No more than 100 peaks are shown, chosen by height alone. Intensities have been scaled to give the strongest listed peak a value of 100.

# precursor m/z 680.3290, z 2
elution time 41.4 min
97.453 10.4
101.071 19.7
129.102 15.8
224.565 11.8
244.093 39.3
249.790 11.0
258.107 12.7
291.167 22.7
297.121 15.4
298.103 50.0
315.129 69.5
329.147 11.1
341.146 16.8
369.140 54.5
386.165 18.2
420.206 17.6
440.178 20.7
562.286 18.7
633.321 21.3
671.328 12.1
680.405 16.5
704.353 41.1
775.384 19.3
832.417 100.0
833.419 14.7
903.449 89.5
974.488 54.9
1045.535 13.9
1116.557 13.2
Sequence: QDAAAAGAAAAAESGK
How sure: very high
Calculated monoisotopic mass: 1358.6426 Da; Precursor mass error: +0.6 ppm; From protein: tRNA (guanine-N(7)-)-methyltransferase non-catalytic subunit (CHLRE_08g374800v5, A0A2K3DHL4); Organism: Chlamydomonas reinhardtii; Observed mass: 1358.643 Da
Labelled peaks: a1 at 101.071; y1-H2O at 129.102; b2 at 244.093; internal DAA at 258.107; y3 at 291.167; b3-H2O at 297.121; b3-NH3 at 298.103; b3 at 315.129; internal DAAA at 329.147; b4-NH3 at 369.140; b4 at 386.165; y4 at 420.206; b5-NH3 at 440.178; y6 at 562.286; y7 at 633.321; prec-H2O++ at 671.328; y8 at 704.353; y9 at 775.384; y10 at 832.417; y10 M+1 at 833.419; y11 at 903.449; y12 at 974.488; y13 at 1045.535; y14 at 1116.557

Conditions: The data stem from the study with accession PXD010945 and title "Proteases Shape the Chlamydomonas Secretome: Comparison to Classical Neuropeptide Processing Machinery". Sample from Chlamydomonas reinhardtii. Conditions of this sample: material: soluble secretome of mating gametes; extract: SDS-PAGE gel slice, tryptic digest. Digestion was done with trypsin. Instrument: Orbitrap Fusion.